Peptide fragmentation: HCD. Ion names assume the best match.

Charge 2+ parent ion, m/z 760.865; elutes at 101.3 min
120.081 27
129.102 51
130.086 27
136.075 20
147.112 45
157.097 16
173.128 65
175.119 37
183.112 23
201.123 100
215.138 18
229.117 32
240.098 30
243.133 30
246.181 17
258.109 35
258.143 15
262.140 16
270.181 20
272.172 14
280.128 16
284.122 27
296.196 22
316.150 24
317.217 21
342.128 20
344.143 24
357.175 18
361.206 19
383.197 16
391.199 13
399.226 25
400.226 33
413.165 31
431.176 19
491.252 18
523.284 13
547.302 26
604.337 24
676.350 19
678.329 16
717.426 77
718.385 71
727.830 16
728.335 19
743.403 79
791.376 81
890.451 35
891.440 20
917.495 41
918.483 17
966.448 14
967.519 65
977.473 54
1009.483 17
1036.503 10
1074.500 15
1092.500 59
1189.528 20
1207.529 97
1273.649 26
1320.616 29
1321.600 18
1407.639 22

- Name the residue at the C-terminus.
  K = lysine.

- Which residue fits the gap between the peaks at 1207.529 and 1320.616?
  Difference 113.087, in line with leucine or isoleucine (L/I) (residue mass 113.084).

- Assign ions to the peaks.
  {"y1-H2O": 129.102, "y1-NH3": 130.086, "y1": 147.112, "a2": 173.128, "b2-H2O": 183.112, "b2": 201.123, "y2": 246.181, "b3-H2O": 296.196, "int. SLD": 316.150, "y3": 317.217, "int. LDD": 344.143, "int. SLDD": 431.176, "y5": 547.302, "y6": 676.350, "y7": 791.376, "y8": 890.451, "y9": 977.473, "y10-H2O": 1074.500, "y10": 1092.500, "y11-H2O": 1189.528, "y11": 1207.529, "y12": 1320.616, "y13": 1407.639}

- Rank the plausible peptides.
  LSLDDSVDETEAVK, 99%

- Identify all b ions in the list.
  b2.